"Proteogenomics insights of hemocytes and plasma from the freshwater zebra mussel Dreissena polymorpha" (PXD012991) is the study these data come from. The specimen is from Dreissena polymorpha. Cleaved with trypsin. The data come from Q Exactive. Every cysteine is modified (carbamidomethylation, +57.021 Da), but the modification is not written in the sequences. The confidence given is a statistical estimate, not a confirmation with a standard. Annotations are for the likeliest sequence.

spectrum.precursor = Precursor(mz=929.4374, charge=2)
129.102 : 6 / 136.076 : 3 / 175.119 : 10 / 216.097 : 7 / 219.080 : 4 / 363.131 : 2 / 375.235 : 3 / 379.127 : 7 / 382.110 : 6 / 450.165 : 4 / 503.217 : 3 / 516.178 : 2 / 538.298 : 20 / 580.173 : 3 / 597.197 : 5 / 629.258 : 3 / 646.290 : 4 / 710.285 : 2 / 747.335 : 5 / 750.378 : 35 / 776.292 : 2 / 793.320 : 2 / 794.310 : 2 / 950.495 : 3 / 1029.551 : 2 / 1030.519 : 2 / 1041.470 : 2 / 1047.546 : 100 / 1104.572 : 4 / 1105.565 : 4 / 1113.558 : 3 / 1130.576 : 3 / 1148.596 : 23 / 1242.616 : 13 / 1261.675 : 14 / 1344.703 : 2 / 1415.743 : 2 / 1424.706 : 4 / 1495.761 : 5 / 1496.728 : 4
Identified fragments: y1 +R 175.119 | y3 +TV 375.235 | y4 +Y 538.298 | y6 +PD 750.378 | y8 +SI 950.495 | y9 +P 1047.546 | y10 +T 1148.596 | y11 +L 1261.675 | y12 +M(diox) 1424.706 | b2 +TN 216.097 | b3 +M(ox) 363.131 | b5 +AM(diox) 597.197 | b6 +L 710.285 | y9-NH3 1030.519 | y10-H2O 1130.576 | b5-NH3 580.173 | b6-CH4SO 646.290 | b7-CH4SO 747.335 | b7-H2O 793.320 | b7-NH3 794.310 | internal M(ox)A 219.080 | internal M(ox)AM(diox) 382.110 | immonium Y 136.076
Candidates, best first:
* TNM(ox)AM(diox)LTPSIPDYTVR (0.90)
Mods: oxidation on M3 and dioxidation on M5; Monoisotopic mass: 1856.8648 Da; Error: -2.5 ppm; Intensity explained: 80%; Bonds covered: 11 of 15; Measured neutral mass: 1856.860 Da; Residues the ladder does not order: T1-N2, S9-I10, P11-D12, T14-V15